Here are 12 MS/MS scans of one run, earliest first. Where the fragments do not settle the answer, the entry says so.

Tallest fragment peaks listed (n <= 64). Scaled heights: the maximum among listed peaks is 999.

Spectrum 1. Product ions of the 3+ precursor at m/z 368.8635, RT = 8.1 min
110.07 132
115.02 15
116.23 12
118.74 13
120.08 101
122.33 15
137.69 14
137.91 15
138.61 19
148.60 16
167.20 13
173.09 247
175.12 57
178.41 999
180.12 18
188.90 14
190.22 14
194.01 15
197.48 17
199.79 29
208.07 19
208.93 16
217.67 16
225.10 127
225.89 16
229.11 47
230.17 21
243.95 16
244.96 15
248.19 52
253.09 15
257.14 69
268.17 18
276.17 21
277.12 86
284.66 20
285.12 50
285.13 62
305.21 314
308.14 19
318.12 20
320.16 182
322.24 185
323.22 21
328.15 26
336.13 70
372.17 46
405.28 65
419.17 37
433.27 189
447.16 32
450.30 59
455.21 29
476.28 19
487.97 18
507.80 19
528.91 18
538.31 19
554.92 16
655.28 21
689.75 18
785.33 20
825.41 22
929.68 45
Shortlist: not identified
Neutral mass: 1103.569 Da

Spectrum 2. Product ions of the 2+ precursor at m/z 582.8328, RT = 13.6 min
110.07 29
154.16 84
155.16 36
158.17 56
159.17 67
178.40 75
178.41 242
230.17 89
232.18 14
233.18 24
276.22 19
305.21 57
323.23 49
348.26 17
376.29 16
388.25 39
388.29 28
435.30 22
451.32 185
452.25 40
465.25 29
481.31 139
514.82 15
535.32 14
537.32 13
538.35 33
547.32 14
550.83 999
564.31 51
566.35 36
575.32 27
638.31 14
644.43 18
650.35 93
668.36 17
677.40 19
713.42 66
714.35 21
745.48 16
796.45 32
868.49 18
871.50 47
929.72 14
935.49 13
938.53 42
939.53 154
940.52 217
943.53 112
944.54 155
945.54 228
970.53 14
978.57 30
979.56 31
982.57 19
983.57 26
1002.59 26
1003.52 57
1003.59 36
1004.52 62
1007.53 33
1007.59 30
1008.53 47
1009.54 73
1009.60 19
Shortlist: unassigned
Neutral mass: 1163.651 Da

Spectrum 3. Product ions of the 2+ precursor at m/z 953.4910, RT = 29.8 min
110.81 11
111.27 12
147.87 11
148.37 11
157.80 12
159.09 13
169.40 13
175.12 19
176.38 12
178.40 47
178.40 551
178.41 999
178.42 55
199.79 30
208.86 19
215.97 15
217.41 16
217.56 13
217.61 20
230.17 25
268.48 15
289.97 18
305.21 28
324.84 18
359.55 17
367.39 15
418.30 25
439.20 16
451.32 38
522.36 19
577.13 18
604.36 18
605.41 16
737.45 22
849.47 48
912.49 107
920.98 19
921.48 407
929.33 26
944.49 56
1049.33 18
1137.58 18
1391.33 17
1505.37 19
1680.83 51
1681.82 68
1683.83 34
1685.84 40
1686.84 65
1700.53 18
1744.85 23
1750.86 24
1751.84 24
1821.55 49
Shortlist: not identified
Neutral mass: 1904.967 Da

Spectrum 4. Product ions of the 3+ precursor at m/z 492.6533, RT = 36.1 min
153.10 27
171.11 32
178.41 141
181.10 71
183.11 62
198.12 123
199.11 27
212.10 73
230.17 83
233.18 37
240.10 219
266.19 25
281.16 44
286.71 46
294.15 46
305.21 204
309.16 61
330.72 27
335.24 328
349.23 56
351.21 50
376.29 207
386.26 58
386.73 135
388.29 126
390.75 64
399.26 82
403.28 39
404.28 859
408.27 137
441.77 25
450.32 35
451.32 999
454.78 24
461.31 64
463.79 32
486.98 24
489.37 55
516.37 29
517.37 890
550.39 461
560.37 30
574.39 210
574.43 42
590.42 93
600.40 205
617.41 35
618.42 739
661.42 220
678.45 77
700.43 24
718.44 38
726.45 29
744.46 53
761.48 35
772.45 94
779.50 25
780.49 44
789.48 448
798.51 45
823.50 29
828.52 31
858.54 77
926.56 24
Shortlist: not identified
Neutral mass: 1474.938 Da

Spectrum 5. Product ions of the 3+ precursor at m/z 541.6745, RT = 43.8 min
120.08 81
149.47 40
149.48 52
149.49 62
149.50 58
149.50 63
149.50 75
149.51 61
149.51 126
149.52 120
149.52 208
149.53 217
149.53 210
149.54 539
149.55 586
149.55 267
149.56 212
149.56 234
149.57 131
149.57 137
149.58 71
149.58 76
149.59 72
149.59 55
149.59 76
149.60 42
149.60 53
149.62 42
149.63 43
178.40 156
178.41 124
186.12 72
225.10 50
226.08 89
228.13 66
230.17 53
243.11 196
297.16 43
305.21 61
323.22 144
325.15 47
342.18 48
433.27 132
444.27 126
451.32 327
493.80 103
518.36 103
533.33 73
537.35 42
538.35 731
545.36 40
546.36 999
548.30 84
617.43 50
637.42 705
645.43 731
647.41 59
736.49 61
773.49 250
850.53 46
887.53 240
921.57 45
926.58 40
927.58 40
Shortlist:
1) (+304.21)-AGLVQNVVSK(+304.21): 99%
Modifications: a TMTpro tag on the N-terminus and a TMTpro tag on K10
Bonds covered: 8 of 9
Neutral mass: 1622.002 Da
What each peak is: 546.36 = b3 | 645.43 = b4 | 538.35 = y2 | 637.42 = y3 | 451.32 = y1 | 773.49 = b5 | 887.53 = b6 | 243.11 = internal-QN | 433.27 = b2 | 518.36 = a3 | 228.13 = internal-VQ | 305.21 = intact tag | 736.49 = y4 | 617.43 = a4 | 342.18 = internal-VQN | 850.53 = y5

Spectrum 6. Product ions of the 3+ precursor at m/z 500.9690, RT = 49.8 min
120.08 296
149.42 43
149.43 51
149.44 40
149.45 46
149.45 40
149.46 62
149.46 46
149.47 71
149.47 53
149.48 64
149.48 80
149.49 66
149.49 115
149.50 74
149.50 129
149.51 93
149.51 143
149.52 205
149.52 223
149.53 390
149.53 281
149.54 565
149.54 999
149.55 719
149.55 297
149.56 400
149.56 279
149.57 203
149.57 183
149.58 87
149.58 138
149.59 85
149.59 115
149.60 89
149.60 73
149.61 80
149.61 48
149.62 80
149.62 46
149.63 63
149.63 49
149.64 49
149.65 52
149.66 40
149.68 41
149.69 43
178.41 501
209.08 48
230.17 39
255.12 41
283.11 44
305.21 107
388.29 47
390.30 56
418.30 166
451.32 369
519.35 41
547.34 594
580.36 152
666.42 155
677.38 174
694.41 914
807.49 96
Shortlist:
1) (+304.21)-IEFINEK(+304.21): 98%
Modifications: a TMTpro tag on the N-terminus and a TMTpro tag on K7
Bonds covered: 6 of 6
Neutral mass: 1499.885 Da
What each peak is: 694.41 = b3 | 547.34 = b2 | 451.32 = y1 | 120.08 = immonium F | 677.38 = y3-NH3 | 418.30 = b1 | 666.42 = a3 | 580.36 = y2 | 305.21 = intact tag | 807.49 = b4 | 390.30 = a1 | 519.35 = a2

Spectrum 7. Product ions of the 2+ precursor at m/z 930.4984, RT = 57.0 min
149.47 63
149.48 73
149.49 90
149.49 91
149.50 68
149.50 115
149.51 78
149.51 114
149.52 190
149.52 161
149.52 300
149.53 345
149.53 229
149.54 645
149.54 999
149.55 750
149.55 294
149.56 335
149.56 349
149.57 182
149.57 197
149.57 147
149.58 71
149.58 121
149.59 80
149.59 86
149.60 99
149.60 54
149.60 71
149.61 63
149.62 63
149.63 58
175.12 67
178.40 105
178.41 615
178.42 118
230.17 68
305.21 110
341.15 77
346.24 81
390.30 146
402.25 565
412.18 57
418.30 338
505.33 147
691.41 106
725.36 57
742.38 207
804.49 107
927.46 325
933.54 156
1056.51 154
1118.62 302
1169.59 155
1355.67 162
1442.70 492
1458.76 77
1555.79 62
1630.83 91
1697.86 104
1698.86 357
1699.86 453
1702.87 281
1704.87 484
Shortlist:
1) (+304.21)-ISWLEGQPQDAVGR: 99%
Modifications: a TMTpro tag on the N-terminus
Bonds covered: 8 of 13
Neutral mass: 1858.982 Da
What each peak is: 402.25 = y4 | 1442.70 = y13 | 418.30 = b1 | 927.46 = y9 | 1118.62 = b7 | 742.38 = y7 | 1355.67 = y12 | 933.54 = b5 | 1169.59 = y11 | 1056.51 = y10 | 505.33 = b2 | 390.30 = a1 | 305.21 = intact tag | 804.49 = b4 | 691.41 = b3 | 1458.76 = b10 | 341.15 = internal-PQD | 175.12 = y1 | 725.36 = y7-NH3 | 412.18 = internal-EGQP

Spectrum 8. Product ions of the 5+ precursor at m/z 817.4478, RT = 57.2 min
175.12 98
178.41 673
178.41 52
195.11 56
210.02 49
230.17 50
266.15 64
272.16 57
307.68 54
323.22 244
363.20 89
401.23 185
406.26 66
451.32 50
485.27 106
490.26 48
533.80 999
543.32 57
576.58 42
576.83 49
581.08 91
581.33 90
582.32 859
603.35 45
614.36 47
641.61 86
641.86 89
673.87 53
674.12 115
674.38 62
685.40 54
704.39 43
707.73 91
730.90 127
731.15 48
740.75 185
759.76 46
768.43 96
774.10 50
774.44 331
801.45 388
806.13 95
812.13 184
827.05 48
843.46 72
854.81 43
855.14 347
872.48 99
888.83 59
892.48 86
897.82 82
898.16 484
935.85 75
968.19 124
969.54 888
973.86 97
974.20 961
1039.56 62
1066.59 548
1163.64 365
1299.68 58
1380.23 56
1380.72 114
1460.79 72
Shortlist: unassigned
Neutral mass: 4082.203 Da

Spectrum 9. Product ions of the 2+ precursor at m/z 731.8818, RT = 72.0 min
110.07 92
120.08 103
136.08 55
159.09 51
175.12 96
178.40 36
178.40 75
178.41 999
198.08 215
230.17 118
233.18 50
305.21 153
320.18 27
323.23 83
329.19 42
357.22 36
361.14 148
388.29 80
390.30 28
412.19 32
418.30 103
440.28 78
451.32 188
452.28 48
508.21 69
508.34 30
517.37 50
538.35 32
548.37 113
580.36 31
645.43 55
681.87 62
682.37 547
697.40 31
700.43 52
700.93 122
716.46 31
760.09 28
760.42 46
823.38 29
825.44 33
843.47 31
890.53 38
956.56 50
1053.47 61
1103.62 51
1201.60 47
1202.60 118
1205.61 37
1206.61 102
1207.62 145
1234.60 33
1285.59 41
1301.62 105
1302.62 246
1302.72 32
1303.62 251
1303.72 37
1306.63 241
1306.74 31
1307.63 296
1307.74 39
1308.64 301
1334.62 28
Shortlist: no confident match
Neutral mass: 1461.749 Da

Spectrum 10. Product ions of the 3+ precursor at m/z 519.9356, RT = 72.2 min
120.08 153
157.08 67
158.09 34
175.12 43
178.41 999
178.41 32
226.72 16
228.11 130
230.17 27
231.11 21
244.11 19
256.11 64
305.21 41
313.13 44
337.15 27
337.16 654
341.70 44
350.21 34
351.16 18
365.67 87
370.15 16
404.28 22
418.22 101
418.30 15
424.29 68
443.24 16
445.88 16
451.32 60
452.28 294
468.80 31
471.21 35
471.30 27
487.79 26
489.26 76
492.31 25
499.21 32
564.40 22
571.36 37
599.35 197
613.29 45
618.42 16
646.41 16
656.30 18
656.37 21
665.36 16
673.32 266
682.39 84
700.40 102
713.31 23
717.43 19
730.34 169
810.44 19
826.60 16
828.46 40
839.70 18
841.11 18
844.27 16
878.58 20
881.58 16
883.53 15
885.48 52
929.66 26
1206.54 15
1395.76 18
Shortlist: unassigned
Neutral mass: 1556.785 Da

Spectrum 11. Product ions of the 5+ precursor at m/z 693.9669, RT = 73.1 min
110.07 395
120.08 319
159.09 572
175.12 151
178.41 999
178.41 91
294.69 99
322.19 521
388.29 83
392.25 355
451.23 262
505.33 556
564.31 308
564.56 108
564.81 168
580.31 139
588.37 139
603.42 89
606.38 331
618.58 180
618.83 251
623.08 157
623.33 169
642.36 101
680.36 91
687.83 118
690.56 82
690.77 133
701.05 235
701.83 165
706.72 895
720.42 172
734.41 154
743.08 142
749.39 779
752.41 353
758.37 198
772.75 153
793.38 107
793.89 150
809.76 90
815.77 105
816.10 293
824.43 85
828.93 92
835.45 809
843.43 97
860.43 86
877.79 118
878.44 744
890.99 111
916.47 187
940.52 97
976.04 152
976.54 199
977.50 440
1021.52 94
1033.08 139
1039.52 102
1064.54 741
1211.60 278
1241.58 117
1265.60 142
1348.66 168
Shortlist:
1) (+304.21)-SLTNDWEDHLAVK(+304.21)HFSVEGQLEFR: 99%
Modifications: a TMTpro tag on the N-terminus and a TMTpro tag on K13
Bonds covered: 22 of 23
Neutral mass: 3464.798 Da
What each peak is: 706.72 = b13 3+ | 835.45 = b5 | 749.39 = y6 | 878.44 = y7 | 1064.54 = y9 | 159.09 = immonium W | 505.33 = b2 | 322.19 = y2 | 977.50 = y8 | 110.07 = immonium H | 392.25 = b1 | 752.41 = b14 3+ | 606.38 = b3 | 120.08 = immonium F | 564.31 = y4 | 816.10 = y18 3+ iso1 | 1211.60 = y10 | 451.23 = y3 | 976.54 = y14 2+ iso1 | 758.37 = b10 2+ | 720.42 = b4 | 1348.66 = y11 | 701.83 = b9 2+ | 734.41 = y16 3+ | 772.75 = y17 3+ | 976.04 = y14 2+ | 175.12 = y1 | 793.89 = b11 2+ | 1265.60 = b8 | 588.37 = b3-H2O | 690.77 = precursor-NH3 5+ iso1 | 877.79 = y19 3+ | 890.99 = y12 2+ | 815.77 = y18 3+ | 940.52 = y13 2+ | 843.43 = b12 2+ | 1021.52 = b6 | 603.42 = internal-AVK(+304.21) | 860.43 = y7-H2O | 690.56 = precursor-NH3 5+

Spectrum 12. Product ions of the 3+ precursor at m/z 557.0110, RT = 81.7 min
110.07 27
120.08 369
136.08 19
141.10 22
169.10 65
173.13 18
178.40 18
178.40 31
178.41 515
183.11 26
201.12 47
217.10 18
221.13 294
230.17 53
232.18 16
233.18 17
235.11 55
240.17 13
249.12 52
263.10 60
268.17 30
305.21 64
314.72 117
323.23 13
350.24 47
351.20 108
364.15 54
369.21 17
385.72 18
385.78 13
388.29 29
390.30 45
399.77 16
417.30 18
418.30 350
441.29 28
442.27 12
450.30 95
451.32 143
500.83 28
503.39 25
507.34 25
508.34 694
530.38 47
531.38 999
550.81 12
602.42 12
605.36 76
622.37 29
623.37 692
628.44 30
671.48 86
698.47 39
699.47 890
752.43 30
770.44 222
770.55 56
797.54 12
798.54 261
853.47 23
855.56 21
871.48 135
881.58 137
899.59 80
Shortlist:
1) (+304.21)-LLPAVTFDGK(+304.21): 99%
Modifications: a TMTpro tag on the N-terminus and a TMTpro tag on K10
Bonds covered: 9 of 9
Neutral mass: 1668.011 Da
What each peak is: 531.38 = b2 | 699.47 = b4 | 508.34 = y2 | 623.37 = y3 | 120.08 = immonium F | 418.30 = b1 | 221.13 = internal-TF-CO | 798.54 = b5 | 770.44 = y4 | 451.32 = y1 | 881.58 = b6-H2O | 871.48 = y5 | 671.48 = a4 | 899.59 = b6 | 605.36 = y3-H2O | 169.10 = internal-PA | 305.21 = intact tag | 263.10 = internal-FD | 770.55 = a5 | 235.11 = internal-FD-CO | 364.15 = internal-TFD | 249.12 = internal-TF | 201.12 = internal-VT | 390.30 = a1 | 752.43 = y4-H2O | 628.44 = b3 | 268.17 = internal-PAV | 183.11 = internal-VT-H2O | 503.39 = a2 | 853.47 = y5-H2O | 141.10 = internal-PA-CO | 385.72 = y4 2+ | 173.13 = internal-VT-CO | 369.21 = internal-PAVT

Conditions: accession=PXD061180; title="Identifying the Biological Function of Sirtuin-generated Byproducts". The sample material stems from Homo sapiens. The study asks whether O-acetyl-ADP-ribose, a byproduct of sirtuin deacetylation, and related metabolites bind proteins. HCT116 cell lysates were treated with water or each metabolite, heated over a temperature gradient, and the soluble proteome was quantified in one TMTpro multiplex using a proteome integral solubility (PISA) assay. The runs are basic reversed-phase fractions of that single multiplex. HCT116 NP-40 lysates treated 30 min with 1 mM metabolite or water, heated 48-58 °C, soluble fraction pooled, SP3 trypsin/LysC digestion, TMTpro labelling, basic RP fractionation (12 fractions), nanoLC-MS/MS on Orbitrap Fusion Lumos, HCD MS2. Recorded for this sample: strain: HCT116; material: cell lysate; extract: soluble fraction after 48-58 °C heat gradient; multiplexed treatments: water control, O-acetyl-ADP-ribose, ADP-ribose, nicotinamide, NAD, AMP (1 mM each). Peptides were produced with trypsin as the protease. The mass spectrometer used was Orbitrap Fusion Lumos, with HCD as the fragmentation method.